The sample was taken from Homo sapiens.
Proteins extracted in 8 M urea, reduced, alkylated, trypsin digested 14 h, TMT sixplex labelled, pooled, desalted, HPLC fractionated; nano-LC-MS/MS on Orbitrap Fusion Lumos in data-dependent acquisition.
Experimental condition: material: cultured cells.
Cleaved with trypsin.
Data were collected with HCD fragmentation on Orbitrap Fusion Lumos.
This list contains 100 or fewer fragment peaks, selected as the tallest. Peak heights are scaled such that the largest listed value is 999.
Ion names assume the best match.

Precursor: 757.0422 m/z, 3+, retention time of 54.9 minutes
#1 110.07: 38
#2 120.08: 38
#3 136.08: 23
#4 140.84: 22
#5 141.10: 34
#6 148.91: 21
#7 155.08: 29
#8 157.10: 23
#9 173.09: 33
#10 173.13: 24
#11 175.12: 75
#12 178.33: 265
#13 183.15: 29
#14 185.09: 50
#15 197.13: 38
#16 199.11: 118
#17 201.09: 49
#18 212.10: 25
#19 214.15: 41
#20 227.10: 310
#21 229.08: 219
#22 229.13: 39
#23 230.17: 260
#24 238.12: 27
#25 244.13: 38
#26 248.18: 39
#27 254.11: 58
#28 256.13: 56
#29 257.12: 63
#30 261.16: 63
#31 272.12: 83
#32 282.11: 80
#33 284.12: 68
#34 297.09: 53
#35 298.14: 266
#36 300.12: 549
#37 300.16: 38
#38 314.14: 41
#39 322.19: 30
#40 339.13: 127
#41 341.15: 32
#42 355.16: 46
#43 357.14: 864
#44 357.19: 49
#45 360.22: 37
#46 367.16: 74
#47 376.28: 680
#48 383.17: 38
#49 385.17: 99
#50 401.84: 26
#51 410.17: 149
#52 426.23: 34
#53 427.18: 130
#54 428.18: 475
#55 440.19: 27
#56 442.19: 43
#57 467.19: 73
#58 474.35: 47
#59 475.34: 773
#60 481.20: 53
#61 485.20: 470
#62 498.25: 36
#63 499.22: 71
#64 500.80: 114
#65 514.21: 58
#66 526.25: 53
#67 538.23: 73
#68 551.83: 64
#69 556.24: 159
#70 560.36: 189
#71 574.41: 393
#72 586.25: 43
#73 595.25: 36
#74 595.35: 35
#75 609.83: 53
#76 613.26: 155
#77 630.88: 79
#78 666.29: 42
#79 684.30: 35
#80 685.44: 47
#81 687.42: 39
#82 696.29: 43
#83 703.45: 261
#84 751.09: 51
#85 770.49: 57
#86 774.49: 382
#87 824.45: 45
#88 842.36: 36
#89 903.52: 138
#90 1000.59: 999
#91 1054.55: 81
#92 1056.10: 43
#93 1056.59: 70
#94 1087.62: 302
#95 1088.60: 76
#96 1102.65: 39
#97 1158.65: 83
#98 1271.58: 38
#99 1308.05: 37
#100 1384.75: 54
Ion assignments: 376.28 -> y1 | 475.34 -> y2 | 574.41 -> y3 | 703.45 -> y4 | 774.49 -> y5 | 1000.59 -> y7 | 500.80 -> y7++ | 1087.62 -> y8 | 1158.65 -> y9 | 1384.75 -> y11 | 229.08 -> b2 | 300.12 -> b3 | 357.14 -> b4 | 428.18 -> b5 | 485.20 -> b6 | 556.24 -> b7 | 613.26 -> b8 | 684.30 -> b9 | 685.44 -> y4-H2O | 282.11 -> b3-H2O | 339.13 -> b4-H2O | 410.17 -> b5-H2O | 467.19 -> b6-H2O | 538.23 -> b7-H2O | 595.25 -> b8-H2O | 666.29 -> b9-H2O | 201.09 -> a2 | 272.12 -> a3 | 155.08 -> int(GP) | 157.10 -> int(SP-CO) | 185.09 -> int(SP) | 199.11 -> int(PE-CO) | 212.10 -> int(GGP) | 227.10 -> int(PE) | 238.12 -> int(ASP-H2O) | 256.13 -> int(ASP) | 257.12 -> int(AGAG) | 284.12 -> int(GPE) | 298.14 -> int(PEA) | 300.16 -> int(AEV) | 341.15 -> int(GGPE) | 355.16 -> int(GPEA) | 385.17 -> int(PEAS) | 427.18 -> int(PEAE) | 526.25 -> int(PEAEV) | 230.17 -> tag ion
Possible identities:
1. (+42.01)-GEAGAGAGASGGPEASPEAEVVK(+229.16) 0.99
Chemical formula: C92[13C]4H154N25[15N]O37
Theoretical neutral mass: 2268.1073 Da
Precursor error: -1.1 ppm
Matched intensity: 77%
Backbone bonds with an ion: 17 of 22
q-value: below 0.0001
From protein: Protein HGH1 homolog (HGH1, Q9BTY7)
Protein's organism: Homo sapiens
Precursor neutral mass: 2268.105 Da
Order not shown by the fragments: G1-E2, S10-G12, P13-E14, P17-E18